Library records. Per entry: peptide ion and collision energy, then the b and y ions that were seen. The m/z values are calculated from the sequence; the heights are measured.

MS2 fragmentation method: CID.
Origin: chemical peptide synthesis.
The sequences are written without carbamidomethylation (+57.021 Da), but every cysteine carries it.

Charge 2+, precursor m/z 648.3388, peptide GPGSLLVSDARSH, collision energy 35
212.103	5	b(3)+
243.109	5	y(2)+
299.135	11	b(4)+
386.191	2	y(7)++
399.210	13	y(3)+
412.219	14	b(5)+
442.733	4	y(8)++
470.247	64	y(4)+
499.275	10	y(9)++
525.303	32	b(6)+
527.288	8	b(11)++
542.791	19	y(10)++
570.804	12	b(12)++
571.302	15	y(11)++
585.274	29	y(5)+
619.828	42	y(12)++
624.372	29	b(7)+
672.306	100	y(6)+
711.404	5	b(8)+
771.374	96	y(7)+
826.430	26	b(9)+
884.458	74	y(8)+
897.468	18	b(10)+
997.543	11	y(9)+
1053.569	15	b(11)+
1084.575	4	y(10)+
1140.601	14	b(12)+
1141.596	7	y(11)+

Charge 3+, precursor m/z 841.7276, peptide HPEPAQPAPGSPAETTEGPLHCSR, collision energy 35
262.151	2	y(2)+
364.162	2	b(3)+
385.192	3	y(6)++
413.703	15	y(7)++
414.704	2	b(8)++
422.182	12	y(3)+
478.224	3	y(8)++
528.748	4	y(9)++
532.251	1	b(5)+
559.241	14	y(4)+
579.272	4	y(10)++
583.783	1	b(12)++
643.793	5	y(11)++
660.310	11	b(6)+
672.325	3	y(5)+
679.312	1	y(12)++
683.823	3	b(14)++
727.838	30	y(13)++
734.347	2	b(15)++
769.377	19	y(6)+
771.354	6	y(14)++
784.871	2	b(16)++
799.865	2	y(15)++
826.399	39	y(7)+
828.400	22	b(8)+
848.391	16	y(16)++
849.392	6	b(17)++
877.903	1	b(18)++
883.910	2	y(17)++
932.436	47	y(18)++
955.441	14	y(8)+
982.474	2	b(10)+
996.466	2	y(19)++
1031.984	1	y(20)++
1051.500	19	b(21)++
1056.489	11	y(9)+
1069.506	12	b(11)+
1080.511	100	y(21)++
1131.516	2	b(22)++
1145.032	37	y(22)++
1157.537	12	y(10)+
1193.558	6	y(23)++
1237.596	2	b(13)+
1286.579	4	y(11)+
1357.616	2	y(12)+
1366.639	3	b(14)+
1454.669	6	y(13)+
1695.776	4	y(16)+
1697.777	5	b(17)+

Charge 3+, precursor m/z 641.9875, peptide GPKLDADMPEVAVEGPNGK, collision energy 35
204.134	1	y(2)+
283.176	1	b(3)+
350.685	2	y(7)++
386.203	1	y(8)++
415.230	26	y(4)+
435.738	3	y(9)++
463.226	2	b(9)++
472.251	64	y(5)+
511.287	2	b(5)+
527.747	9	b(10)++
548.785	22	y(11)++
577.282	24	b(11)++
582.325	2	b(6)+
601.294	35	y(6)+
612.800	46	b(12)++
614.306	3	y(12)++
662.334	33	b(13)++
697.352	4	b(7)+
700.362	27	y(7)+
726.856	100	b(14)++
755.366	39	b(15)++
771.400	25	y(8)+
828.392	25	b(8)+
860.914	14	b(17)++
870.468	6	y(9)+
885.441	1	y(17)++
889.425	3	b(18)++
999.511	2	y(10)+
1054.487	4	b(10)+
1096.563	2	y(11)+
1153.556	1	b(11)+
1224.593	1	b(12)+

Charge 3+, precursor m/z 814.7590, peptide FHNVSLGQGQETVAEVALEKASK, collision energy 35
285.135	16	b(2)+
338.205	2	y(6)++
373.724	4	y(7)++
399.178	7	b(3)+
423.258	2	y(8)++
433.277	4	y(4)+
442.225	2	b(8)++
470.735	6	b(9)++
487.779	2	y(9)++
498.246	11	b(4)+
523.298	6	y(10)++
562.320	4	y(5)+
572.832	4	y(11)++
585.278	6	b(5)+
599.286	10	b(11)++
623.356	5	y(12)++
649.810	7	b(12)++
675.404	8	y(6)+
687.877	8	y(13)++
698.362	16	b(6)+
699.344	7	b(13)++
734.863	6	b(14)++
746.441	25	y(7)+
755.383	12	b(7)+
780.417	16	y(15)++
799.384	29	b(15)++
844.447	7	y(16)++
845.509	8	y(8)+
848.918	6	b(16)++
872.957	35	y(17)++
883.442	8	b(8)+
884.437	8	b(17)++
929.499	22	y(18)++
940.464	6	b(9)+
940.979	6	b(18)++
973.015	78	y(19)++
974.552	17	y(9)+
1005.500	8	b(19)++
1022.550	25	y(20)++
1045.589	22	y(10)+
1068.522	8	b(10)+
1069.547	10	b(20)++
1079.571	100	y(21)++
1105.066	5	b(21)++
1144.657	7	y(11)+
1148.101	8	y(22)++
1148.582	10	b(22)++
1197.565	5	b(11)+
1245.705	4	y(12)+
1374.747	2	y(13)+
1397.681	2	b(13)+

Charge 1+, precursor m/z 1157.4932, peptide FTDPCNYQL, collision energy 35
537.267	1	y(4)+
621.234	4	b(5)+
697.297	1	y(5)+
735.277	15	b(6)+
794.350	92	y(6)+
898.340	93	b(7)+
909.377	23	y(7)+
1010.425	2	y(8)+
1026.399	100	b(8)+

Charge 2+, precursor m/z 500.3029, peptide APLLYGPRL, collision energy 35
169.097	6	b(2)+
282.181	21	b(3)+
385.256	12	y(3)+
395.265	37	b(4)+
416.258	6	y(7)++
434.756	9	b(8)++
442.277	60	y(4)+
464.784	44	y(8)++
558.329	29	b(5)+
605.341	100	y(5)+
615.350	8	b(6)+
718.425	36	y(6)+
831.509	19	y(7)+
868.504	1	b(8)+

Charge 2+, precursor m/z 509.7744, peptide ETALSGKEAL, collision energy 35
203.139	10	y(2)+
231.098	5	b(2)+
302.135	7	b(3)+
302.669	1	y(6)++
332.182	4	y(3)+
359.211	3	y(7)++
394.729	6	y(8)++
408.709	2	b(8)++
415.219	15	b(4)+
444.227	19	b(9)++
445.253	12	y(9)++
460.277	5	y(4)+
502.251	10	b(5)+
517.298	52	y(5)+
559.272	1	b(6)+
604.330	100	y(6)+
687.367	2	b(7)+
717.414	16	y(7)+
788.451	18	y(8)+
816.410	8	b(8)+
887.447	32	b(9)+

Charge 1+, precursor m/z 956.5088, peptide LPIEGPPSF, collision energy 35
350.171	10	y(3)+
447.224	100	y(4)+
453.271	11	b(4)+
504.245	29	y(5)+
510.292	6	b(5)+
607.345	7	b(6)+
633.288	12	y(6)+
704.398	2	b(7)+
746.372	6	y(7)+
791.430	15	b(8)+
843.425	21	y(8)+

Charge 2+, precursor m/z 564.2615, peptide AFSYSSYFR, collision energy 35
219.113	23	b(2)+
306.145	11	b(3)+
322.187	8	y(2)+
455.209	6	y(7)++
469.208	6	b(4)+
485.251	9	y(3)+
528.743	17	y(8)++
572.283	19	y(4)+
643.272	4	b(6)+
659.315	42	y(5)+
806.336	2	b(7)+
822.378	23	y(6)+
909.410	100	y(7)+